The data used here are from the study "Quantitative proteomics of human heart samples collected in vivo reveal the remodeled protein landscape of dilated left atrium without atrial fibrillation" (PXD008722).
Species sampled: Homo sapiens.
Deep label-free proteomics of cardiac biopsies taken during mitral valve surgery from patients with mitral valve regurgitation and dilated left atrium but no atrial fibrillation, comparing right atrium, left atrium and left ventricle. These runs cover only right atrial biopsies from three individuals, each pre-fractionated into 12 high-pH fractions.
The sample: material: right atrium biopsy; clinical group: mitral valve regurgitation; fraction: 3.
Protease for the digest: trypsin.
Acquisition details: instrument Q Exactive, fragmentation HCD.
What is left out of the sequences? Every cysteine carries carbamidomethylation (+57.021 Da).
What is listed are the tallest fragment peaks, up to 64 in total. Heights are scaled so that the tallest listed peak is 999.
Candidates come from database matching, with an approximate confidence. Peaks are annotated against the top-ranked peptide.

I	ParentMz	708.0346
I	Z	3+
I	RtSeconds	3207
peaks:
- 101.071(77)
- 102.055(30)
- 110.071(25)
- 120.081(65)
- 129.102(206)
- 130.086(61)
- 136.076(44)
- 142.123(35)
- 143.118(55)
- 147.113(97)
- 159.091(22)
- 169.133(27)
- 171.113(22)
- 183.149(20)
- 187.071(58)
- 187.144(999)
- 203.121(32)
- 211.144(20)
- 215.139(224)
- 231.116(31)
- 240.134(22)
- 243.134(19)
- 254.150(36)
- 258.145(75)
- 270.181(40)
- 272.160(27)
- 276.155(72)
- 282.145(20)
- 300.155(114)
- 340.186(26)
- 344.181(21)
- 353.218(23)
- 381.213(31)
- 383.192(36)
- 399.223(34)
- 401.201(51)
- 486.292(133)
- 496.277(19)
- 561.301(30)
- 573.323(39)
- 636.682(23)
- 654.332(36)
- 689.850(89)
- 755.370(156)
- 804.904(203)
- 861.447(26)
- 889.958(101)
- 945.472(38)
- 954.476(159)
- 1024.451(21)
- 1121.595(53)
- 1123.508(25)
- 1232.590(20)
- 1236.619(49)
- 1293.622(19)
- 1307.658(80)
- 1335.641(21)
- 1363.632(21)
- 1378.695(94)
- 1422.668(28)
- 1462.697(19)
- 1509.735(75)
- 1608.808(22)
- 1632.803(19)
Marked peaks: imm(E) (102.06), imm(F) (120.08), y1-H2O (129.10), y1-NH3 (130.09), internal-GI-CO (143.12), y1 (147.11), internal-GI (171.11), internal-PL-CO (183.15), internal-EG (187.07), a2 (187.14), internal-VM-CO (203.12), internal-PL (211.14), b2 (215.14), internal-VM (231.12), internal-IE (243.13), y2-H2O (258.15), internal-GIV (270.18), y2 (276.16), internal-IEG-H2O (282.15), internal-IEG (300.16), internal-PLE (340.19), b3 (344.18), b4-H2O (383.19), internal-EGIV (399.22), b4 (401.20), y4 (486.29), b5-H2O (496.28), y10 2+ (561.30), y5 (573.32), y12 2+ (654.33), y13 2+ (689.85), y14 2+ (755.37), y15 2+ (804.90), y16 2+ (861.45), y17 2+ (889.96), y18-H2O 2+ (945.47), y18 2+ (954.48), y10 (1121.60), y11 (1236.62), y12 (1307.66), y13 (1378.70), y14 (1509.74), y15 (1608.81)
Candidate peptides: {"TIEGIVMAADSARSFSPLEK": "99%"}
Monoisotopic mass: 2121.0776 Da
Precursor error: +2.1 ppm
Intensity explained: 87%
Protein's organism: Homo sapiens